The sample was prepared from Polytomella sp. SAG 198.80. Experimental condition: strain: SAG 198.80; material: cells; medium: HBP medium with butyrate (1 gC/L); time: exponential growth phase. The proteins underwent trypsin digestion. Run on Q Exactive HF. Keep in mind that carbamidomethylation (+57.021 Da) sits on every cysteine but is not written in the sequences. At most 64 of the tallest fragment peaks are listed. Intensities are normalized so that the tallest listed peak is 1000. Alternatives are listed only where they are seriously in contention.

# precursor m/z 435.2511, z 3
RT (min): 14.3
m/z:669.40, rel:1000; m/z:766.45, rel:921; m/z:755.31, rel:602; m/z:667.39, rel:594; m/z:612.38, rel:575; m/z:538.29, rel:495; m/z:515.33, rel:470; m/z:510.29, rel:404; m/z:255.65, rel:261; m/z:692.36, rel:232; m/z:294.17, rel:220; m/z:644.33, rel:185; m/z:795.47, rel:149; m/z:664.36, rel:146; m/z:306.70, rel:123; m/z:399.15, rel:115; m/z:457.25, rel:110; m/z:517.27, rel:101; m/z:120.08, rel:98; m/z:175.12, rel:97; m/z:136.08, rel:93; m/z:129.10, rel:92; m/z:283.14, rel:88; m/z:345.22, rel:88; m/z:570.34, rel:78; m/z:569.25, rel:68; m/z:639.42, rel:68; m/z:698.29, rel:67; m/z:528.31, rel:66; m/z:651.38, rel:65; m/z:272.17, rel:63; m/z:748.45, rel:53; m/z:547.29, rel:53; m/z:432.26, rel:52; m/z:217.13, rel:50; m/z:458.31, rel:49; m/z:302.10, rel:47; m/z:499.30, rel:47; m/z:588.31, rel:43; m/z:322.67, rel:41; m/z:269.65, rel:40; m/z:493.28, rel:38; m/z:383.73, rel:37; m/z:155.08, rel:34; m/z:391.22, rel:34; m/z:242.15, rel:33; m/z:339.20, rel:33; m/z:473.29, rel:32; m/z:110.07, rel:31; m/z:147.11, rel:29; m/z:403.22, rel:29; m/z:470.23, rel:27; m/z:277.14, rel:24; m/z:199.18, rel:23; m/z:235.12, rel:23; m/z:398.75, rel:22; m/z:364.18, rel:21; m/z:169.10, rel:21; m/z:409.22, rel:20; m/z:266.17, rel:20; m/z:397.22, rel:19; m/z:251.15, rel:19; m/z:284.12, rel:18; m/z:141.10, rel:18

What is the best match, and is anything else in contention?
RHPFPGPGLAVR
Posterior probability: 0.99

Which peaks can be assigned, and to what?
immonium H (110.07), immonium F (120.08), internal-PG (155.08), y1 (175.12), internal-HP (235.12), internal-GLA (242.15), a2 (266.17), b4(2+) (269.65), b2-NH3 (277.14), b2 (294.17), y6(2+) (306.70), internal-PGLA (339.20), y3 (345.22), y8(2+) (383.73), b3 (391.22), y4 (458.31), internal-PGPGLA (493.28), a4 (510.29), y5 (515.33), b4 (538.29), y6 (612.38), y7 (669.40), b6 (692.36), y8 (766.45)

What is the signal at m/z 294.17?
The identity of the m/z 294.17 peak is b2: the first 2 residues (RH), charge 1+.

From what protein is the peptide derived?
GMP synthase [glutamine-hydrolyzing] (PPAR00522_LOCUS17703, A0A7S0YS74, Polytomella parva), residues 406 to 417.

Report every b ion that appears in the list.
b2, b3, b4 and b6.

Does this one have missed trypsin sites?
Yes; the enzyme missed 1, after R1.